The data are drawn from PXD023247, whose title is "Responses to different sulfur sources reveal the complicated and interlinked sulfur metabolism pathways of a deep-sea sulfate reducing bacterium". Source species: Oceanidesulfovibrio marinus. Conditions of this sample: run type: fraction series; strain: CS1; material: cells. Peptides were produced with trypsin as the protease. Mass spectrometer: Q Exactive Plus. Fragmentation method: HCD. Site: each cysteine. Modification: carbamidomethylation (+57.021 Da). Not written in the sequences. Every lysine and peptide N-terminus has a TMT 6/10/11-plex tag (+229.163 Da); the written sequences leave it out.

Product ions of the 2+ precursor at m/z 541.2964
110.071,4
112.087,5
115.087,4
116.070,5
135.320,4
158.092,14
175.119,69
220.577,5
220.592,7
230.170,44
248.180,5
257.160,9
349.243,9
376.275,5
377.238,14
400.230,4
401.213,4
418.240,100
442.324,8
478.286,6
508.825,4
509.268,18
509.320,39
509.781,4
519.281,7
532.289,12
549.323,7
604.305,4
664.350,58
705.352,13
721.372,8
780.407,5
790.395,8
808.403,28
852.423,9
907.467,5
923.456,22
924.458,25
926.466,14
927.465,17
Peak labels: {"418.240": "y4", "175.119": "y1", "664.350": "b4", "230.170": "tag ion", "808.403": "b6", "158.092": "y1-NH3", "377.238": "b1", "705.352": "y7", "532.289": "parent-H2O++", "257.160": "y2-NH3", "349.243": "a1", "721.372": "b5", "790.395": "b6-H2O", "549.323": "b3", "478.286": "b2", "907.467": "b7", "780.407": "a6", "112.087": "R-NH3 immonium", "604.305": "y6", "401.213": "y4-NH3", "400.230": "y4-H2O"}
Candidate: FTADGSVR, 0.99
Modifications: only the fixed ones | Formula: C44[13C]4H77N12[15N]O15 | Bond coverage: 7 of 7 | Observed mass: 1080.578 Da | Residues whose order the peaks leave open: none